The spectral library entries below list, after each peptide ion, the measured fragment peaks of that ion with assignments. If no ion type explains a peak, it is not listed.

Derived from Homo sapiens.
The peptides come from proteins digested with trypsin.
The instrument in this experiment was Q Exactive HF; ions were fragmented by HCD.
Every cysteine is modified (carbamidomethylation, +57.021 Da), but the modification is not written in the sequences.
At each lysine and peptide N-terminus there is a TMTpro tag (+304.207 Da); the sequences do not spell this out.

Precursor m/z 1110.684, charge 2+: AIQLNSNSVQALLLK
242.150 308 [int IQ];
305.215 2200 [tag ion];
313.187 336 [int QAL];
348.257 1529 [a1];
376.252 7434 [b1];
451.320 10000 [y1];
461.341 1060 [a2];
489.336 5924 [b2];
564.405 6321 [y2];
589.400 664 [a3];
617.395 5746 [b3];
677.489 5234 [y3];
702.486 700 [a4];
730.479 3898 [b4];
790.574 2920 [y4];
844.523 2463 [b5];
861.611 2690 [y5];
931.555 1253 [b6];
972.646 764 [y6-NH3];
989.670 2038 [y6];
1045.599 1607 [b7];
1101.680 483 [p-H2O++];
1102.175 1783 [p-NH3++];
1104.632 357 [a8];
1114.621 676 [b8-H2O];
1132.631 1864 [b8];
1175.771 945 [y8];
1203.703 382 [a9];
1213.686 1004 [b9-H2O];
1231.697 1691 [b9];
1289.814 549 [y9];
1359.755 1790 [b10];
1376.848 866 [y10];
1413.762 383 [b11-NH3];
1430.793 1914 [b11];
1490.887 983 [y11];
1526.852 397 [b12-NH3];
1543.879 1753 [b12];
1603.975 514 [y12];
1656.961 1099 [b13];
1732.031 383 [y13];
1770.051 613 [b14]
ID confidence: 0.99

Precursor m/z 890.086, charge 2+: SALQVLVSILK
305.215 2854 [tag ion];
364.252 570 [a1];
392.247 3574 [b1];
435.289 912 [a2];
451.320 10000 [y1];
463.285 3551 [b2];
548.371 1358 [a3];
564.405 6393 [y2];
576.368 5266 [b3];
676.430 1011 [a4];
677.491 1857 [y3];
704.427 8757 [b4];
764.522 7407 [y4];
775.500 1119 [a5];
803.496 7912 [b5];
863.590 3757 [y5];
881.580 1016 [p-NH3++];
916.581 8271 [b6];
976.675 3527 [y6];
1015.649 5542 [b7];
1075.739 1695 [y7];
1084.670 2036 [b8-H2O];
1102.683 1991 [b8];
1197.752 2415 [b9-H2O];
1203.803 987 [y8];
1328.852 1388 [b10]
ID confidence: 0.99